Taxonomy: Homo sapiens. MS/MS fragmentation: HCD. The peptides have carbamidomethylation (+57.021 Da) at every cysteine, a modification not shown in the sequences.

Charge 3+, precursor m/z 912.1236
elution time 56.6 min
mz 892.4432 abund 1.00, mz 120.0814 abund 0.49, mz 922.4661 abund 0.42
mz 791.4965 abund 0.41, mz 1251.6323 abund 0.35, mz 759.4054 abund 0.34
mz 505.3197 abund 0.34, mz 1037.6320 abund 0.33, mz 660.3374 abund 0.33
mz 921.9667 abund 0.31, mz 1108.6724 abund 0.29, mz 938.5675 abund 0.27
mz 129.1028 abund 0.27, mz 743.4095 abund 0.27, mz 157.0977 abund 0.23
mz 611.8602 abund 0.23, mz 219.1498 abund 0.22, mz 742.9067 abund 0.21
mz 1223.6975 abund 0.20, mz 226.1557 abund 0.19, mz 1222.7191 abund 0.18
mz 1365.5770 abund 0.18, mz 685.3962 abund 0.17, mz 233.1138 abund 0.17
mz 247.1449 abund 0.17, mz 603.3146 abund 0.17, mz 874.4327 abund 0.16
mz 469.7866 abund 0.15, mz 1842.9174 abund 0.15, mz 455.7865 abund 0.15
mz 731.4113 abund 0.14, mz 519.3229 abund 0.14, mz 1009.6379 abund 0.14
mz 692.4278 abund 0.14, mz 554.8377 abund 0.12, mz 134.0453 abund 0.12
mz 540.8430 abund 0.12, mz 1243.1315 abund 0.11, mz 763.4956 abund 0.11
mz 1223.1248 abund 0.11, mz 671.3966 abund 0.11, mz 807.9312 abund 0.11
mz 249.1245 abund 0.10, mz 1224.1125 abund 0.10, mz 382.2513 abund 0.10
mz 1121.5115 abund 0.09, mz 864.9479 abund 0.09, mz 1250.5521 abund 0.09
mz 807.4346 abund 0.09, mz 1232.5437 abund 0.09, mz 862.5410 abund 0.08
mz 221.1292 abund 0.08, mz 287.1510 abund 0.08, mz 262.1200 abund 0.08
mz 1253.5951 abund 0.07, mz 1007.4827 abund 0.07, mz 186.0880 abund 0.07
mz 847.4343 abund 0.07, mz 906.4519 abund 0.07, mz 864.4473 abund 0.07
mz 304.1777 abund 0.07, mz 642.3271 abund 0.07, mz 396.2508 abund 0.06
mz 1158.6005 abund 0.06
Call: FRKFLVFVANFDENDPKTFEGVD
Probability correct: 99%
Chemical formula: C128H184N30O37 | Mass error: +1.9 ppm | Matched intensity: 84% | From protein: Rab GDP dissociation inhibitor alpha (GDI1, P31150)
Fragment matches:
m/z 892.4432: y8
m/z 120.0814: imm F
m/z 922.4661: b15^2 isotope
m/z 791.4965: b6
m/z 1251.6323: b21^2
m/z 1037.6320: b8
m/z 660.3374: internal PKTFEG
m/z 921.9667: b15^2
m/z 1108.6724: b9
m/z 938.5675: b7
m/z 129.1028: internal GV-28
m/z 743.4095: b12^2 isotope
m/z 157.0977: internal GV
m/z 611.8602: b10^2
m/z 219.1498: internal VF-28
m/z 742.9067: b12^2
m/z 226.1557: internal PK
m/z 1222.7191: b10
m/z 1365.5770: y12
m/z 685.3962: b11^2
m/z 233.1138: y2
m/z 247.1449: internal VF
m/z 603.3146: internal PKTFE
m/z 874.4327: y8-18
m/z 469.7866: b7^2
m/z 1842.9174: b15
m/z 519.3229: b8^2
m/z 1009.6379: a8
m/z 692.4278: b5
m/z 554.8377: b9^2
m/z 134.0453: y1
m/z 1243.1315: b21-17^2
m/z 763.4956: a6
m/z 1223.1248: b20^2
m/z 807.9312: b13^2 isotope
m/z 249.1245: internal TF
m/z 1121.5115: y10
m/z 864.9479: b14^2 isotope
m/z 1250.5521: y11
m/z 807.4346: b13^2
m/z 1232.5437: y11-18
m/z 221.1292: internal TF-28
m/z 287.1510: b2-17
m/z 262.1200: internal NF
m/z 1007.4827: y9
m/z 186.0880: internal AN
m/z 906.4519: precursor-17^3
m/z 864.4473: b14^2
m/z 304.1777: b2
m/z 396.2508: b6^2
m/z 1158.6005: b19^2